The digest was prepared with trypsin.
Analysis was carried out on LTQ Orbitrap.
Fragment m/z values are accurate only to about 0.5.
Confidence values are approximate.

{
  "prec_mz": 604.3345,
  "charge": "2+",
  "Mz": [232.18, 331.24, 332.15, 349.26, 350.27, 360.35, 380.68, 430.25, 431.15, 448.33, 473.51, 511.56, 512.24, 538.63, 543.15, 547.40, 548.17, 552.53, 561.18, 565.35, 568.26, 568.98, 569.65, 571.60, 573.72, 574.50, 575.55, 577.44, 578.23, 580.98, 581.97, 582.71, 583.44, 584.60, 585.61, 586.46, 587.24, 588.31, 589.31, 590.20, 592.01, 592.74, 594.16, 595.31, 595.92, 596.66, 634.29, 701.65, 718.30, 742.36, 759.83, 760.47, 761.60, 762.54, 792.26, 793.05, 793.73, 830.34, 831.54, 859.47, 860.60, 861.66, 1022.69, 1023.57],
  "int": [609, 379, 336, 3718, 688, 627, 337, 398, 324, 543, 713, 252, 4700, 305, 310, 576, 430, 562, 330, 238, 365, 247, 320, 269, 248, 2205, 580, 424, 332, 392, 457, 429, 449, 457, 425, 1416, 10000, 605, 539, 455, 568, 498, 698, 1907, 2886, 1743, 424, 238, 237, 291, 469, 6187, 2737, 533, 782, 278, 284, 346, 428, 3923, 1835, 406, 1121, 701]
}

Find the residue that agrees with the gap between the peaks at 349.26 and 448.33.
The interval measures 99.07 and matches valine (V), residue mass 99.07.

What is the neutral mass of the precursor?
1206.654 Da, calculated as (m/z − 1.00728) × 2.

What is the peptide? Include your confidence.
#1 NAYVWTLKGR (prob. 0.99)

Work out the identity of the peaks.
y2 at 232.18, y3 at 360.35, y4 at 473.51, y5 at 574.50, y6 at 760.47, y7 at 859.47, y8 at 1022.69, y8^2+ at 512.24, b3 at 349.26, b4 at 448.33, b3-H2O at 331.24, b7-NH3 at 831.54, parent-H2O^2+ at 595.31, b3 13C at 350.27, y5 13C at 575.55, y6 13C at 761.60, y7 13C at 860.60, y8 13C at 1023.57

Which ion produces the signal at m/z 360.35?
For m/z 360.35, the assignment is y3: the last 3 residues (KGR), charge 1+.